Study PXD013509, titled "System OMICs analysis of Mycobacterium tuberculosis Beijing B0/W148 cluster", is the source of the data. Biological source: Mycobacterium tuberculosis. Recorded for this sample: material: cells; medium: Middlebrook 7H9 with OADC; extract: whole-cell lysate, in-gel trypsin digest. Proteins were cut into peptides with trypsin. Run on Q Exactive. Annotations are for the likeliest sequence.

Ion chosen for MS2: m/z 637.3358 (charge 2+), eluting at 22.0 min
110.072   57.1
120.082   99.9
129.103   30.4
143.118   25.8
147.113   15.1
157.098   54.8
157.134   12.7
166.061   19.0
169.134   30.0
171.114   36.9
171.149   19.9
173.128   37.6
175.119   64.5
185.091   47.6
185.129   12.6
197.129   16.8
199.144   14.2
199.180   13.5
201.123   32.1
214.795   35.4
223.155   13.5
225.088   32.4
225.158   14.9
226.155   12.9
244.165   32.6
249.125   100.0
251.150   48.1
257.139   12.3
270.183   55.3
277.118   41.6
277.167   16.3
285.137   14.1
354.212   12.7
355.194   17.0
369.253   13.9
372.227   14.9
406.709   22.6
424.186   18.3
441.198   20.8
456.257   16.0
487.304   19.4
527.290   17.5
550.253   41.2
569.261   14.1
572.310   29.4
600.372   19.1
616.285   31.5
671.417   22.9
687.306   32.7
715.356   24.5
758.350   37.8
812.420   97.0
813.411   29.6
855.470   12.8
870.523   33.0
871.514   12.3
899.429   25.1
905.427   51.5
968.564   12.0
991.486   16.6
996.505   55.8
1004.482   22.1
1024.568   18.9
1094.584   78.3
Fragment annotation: 110.072 (imm H), 120.082 (imm F), 143.118 (a2), 171.114 (b2), 175.119 (y1), 270.183 (b3), 369.253 (b4), 550.253 (y6), 687.306 (y7), 758.350 (y8), 905.427 (y9), 1004.482 (y10)
Match: GIVVFAHGSGSSR
Match confidence: very strong
Formula: C55H88N18O17; Monoisotopic mass: 1272.6575 Da; Precursor error: -0.3 ppm; Bond coverage: 7 of 12; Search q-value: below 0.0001; Source protein: Putative phosphoribosyl transferase Rv0571c (Rv0571c, P9WHK1); Residues: 254-266; Taxon: Mycobacterium tuberculosis; Measured neutral mass: 1272.657 Da